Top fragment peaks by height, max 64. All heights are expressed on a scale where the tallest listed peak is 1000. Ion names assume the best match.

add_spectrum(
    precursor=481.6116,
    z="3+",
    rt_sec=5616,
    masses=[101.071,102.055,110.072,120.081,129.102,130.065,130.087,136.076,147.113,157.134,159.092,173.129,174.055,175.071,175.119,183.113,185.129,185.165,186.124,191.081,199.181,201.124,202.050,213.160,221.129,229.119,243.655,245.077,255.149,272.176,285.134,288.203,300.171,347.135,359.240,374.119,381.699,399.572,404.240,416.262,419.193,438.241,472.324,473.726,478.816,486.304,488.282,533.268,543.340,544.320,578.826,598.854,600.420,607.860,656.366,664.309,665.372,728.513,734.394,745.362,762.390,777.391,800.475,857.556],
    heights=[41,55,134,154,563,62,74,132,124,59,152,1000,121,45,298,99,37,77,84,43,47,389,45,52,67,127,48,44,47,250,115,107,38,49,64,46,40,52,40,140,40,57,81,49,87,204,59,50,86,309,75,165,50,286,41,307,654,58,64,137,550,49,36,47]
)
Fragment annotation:
ion	m/z
y(1)	175.119
y(2)	288.203
y(3)	359.240
y(4)	472.324
y(5)	600.420
y(6)	728.513
y(7)	857.556
y(8)++	478.816
y(9)++	543.340
y(10)++	607.860
y(11)++	665.372
b(2)	229.119
y(10)-H2O++	598.854
y(11)-H2O++	656.366
a(2)	201.124
internal-DEE	374.119
imm(E)	102.055
Candidate sequences:
  LDEEVEKKLALR: 99%
Modified residues: none
Error: -0.7 ppm
Matched intensity: 30%
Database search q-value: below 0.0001
Source protein: Dynein heavy chain, cytoplasmic (Dhc64C, P37276)
Protein positions: 897-908
Protein's organism: Drosophila melanogaster
Precursor neutral mass: 1441.813 Da
Stretches of unproven order: none

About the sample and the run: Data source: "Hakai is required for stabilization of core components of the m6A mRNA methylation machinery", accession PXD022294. This sample is of Drosophila melanogaster origin. Protein cleavage by trypsin. The spectra come from Q Exactive Plus, and fragmentation was by HCD.